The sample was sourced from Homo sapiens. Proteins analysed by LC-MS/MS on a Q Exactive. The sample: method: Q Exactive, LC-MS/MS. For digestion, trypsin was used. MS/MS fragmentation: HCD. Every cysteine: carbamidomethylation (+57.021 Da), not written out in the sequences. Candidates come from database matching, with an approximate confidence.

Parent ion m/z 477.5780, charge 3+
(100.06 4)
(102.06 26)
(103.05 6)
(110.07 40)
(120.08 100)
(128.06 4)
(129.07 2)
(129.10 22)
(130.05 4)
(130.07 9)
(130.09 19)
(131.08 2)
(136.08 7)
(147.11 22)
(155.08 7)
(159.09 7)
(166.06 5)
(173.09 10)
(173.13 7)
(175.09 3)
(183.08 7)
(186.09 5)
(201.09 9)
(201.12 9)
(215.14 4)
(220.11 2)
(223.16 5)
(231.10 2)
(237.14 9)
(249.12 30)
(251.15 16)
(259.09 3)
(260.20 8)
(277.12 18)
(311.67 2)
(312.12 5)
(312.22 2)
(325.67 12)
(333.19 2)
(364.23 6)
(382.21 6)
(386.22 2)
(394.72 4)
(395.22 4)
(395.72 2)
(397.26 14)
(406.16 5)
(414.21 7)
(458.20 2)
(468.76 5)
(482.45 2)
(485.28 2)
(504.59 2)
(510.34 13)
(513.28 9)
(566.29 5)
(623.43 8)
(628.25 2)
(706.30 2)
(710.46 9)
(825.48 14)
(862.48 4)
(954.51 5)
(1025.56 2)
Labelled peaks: 147.11 = y1 +K, 260.20 = y2 +L, 397.26 = y3 +H, 510.34 = y4 +L, 623.43 = y5 +L, 312.22 = y5 2+, 710.46 = y6 +S, 825.48 = y7 +N[Deamidated], 954.51 = y8 +E, 1025.56 = y9 +A, 513.28 = y9 2+, 277.12 = b2 +FE, 406.16 = b3 +E, 129.10 = y1-H2O, 130.09 = y1-NH3, 468.76 = y8-H2O 2+, 249.12 = a2, 173.09 = int EA-CO, 173.13 = int SL-CO, 183.08 = int EA-H2O, 201.09 = int EA, 201.12 = int SL, 223.16 = int LH-CO, 231.10 = int EE-CO, 251.15 = int LH, 259.09 = int EE, 364.23 = int LLH, 102.06 = imm(E), 110.07 = imm(H), 120.08 = imm(F)
Likeliest peptide: FEEAEN[Deamidated]SLLHLK
Estimated confidence: 99%
PTMs: deamidation on N6
Elemental formula: C64H99N15O22
Theoretical neutral mass: 1429.7089 Da
Intensity explained: 75%
Source protein: Serum paraoxonase/arylesterase 2 (PON2, Q15165)
Observed mass: 1429.712 Da
Stretches of unproven order: F1-E2